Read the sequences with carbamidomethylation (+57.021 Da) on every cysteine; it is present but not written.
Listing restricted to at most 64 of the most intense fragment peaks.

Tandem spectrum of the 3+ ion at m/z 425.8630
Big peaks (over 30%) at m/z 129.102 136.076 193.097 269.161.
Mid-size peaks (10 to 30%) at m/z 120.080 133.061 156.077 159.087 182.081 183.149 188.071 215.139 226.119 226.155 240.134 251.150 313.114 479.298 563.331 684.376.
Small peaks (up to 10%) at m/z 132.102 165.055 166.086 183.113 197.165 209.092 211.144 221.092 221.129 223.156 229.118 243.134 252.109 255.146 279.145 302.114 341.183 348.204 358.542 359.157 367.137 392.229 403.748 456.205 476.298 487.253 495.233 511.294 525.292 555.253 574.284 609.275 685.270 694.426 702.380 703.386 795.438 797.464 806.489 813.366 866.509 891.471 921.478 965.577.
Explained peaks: 456.205: y3 +HNW, 685.270: y5 +DN, 813.366: y6 +K, 221.092: b2 +GY, 302.114: y2-NH3, 574.284: b5-NH3, 193.097: a2, 367.137: int. DNH, 495.233: int. KDNH, 136.076: immonium Y
Ranked matches:
1. GYIEKDNHNW	0.90
PTMs: none
Chemical formula: C57H78N16O18
Monoisotopic mass: 1274.5680 Da
Precursor error: -0.6 ppm
Explained intensity: 24%
Backbone bonds with an ion: 4 of 9
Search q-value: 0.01
From protein: Phosphoethanolamine N-methyltransferase 2 (pmt-2, Q22993)
Protein's organism: Caenorhabditis elegans

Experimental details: Sample source (organism): Caenorhabditis elegans. Proteolytic enzyme: chymotrypsin.